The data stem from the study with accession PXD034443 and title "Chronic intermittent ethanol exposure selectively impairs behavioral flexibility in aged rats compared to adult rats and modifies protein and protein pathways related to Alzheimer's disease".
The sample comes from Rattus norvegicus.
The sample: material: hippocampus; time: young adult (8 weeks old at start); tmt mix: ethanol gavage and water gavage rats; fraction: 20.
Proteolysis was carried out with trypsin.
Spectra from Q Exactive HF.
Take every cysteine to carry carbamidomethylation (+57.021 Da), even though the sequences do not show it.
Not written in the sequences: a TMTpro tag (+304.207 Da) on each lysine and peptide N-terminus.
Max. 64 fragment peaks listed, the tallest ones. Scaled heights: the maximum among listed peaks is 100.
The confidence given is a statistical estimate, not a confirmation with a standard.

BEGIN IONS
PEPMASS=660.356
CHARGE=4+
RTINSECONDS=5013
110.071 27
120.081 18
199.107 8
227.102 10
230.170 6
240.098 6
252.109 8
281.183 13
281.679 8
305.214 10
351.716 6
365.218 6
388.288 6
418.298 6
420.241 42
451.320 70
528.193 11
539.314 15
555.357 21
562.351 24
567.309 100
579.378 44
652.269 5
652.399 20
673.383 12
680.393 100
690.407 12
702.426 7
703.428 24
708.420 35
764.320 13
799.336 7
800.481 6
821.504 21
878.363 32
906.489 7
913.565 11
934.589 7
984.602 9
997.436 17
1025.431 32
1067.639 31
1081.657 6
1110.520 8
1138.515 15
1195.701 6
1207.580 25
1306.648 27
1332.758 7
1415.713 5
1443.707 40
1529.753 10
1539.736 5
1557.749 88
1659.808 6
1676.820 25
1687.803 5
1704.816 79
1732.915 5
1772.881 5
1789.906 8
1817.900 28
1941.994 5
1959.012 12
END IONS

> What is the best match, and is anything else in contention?
DFLPEGEDVHNFLLEQK
Confidence: 99%

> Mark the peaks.
y1 451.32 | y2 579.38 | y3 708.42 | y4 821.50 | y5 934.59 | y6 1081.66 | y7 1195.70 | y8 1332.76 | y12 1732.92 | y14 1959.01 | b1 420.24 | b2 567.31 | b3 680.39 | b5 906.49 | b8 1207.58 | b9 1306.65 | b10 1443.71 | b11 1557.75 | b12 1704.82 | b13 1817.90 | y2-NH3 562.35 | y2-NH3^2+ 281.68 | y3-H2O 690.41 | y14-NH3 1941.99 | b11-H2O 1539.74 | b12-NH3 1687.80 | a2 539.31 | a3 652.40 | a10 1415.71 | a11 1529.75 | a12 1676.82 | a13 1789.91 | internal-PE-CO 199.11 | internal-PE 227.10 | internal-HN 252.11 | internal-PEGED 528.19 | immonium H 110.07 | immonium F 120.08 | tag ion 305.21

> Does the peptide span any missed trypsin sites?
Zero.

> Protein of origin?
Eukaryotic translation initiation factor 4 gamma, 3 (Eif4g3, A0A8I6A378), residues 1569 to 1585.

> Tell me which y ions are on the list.
y1, y2, y3, y4, y5, y6, y7, y8, y12 and y14.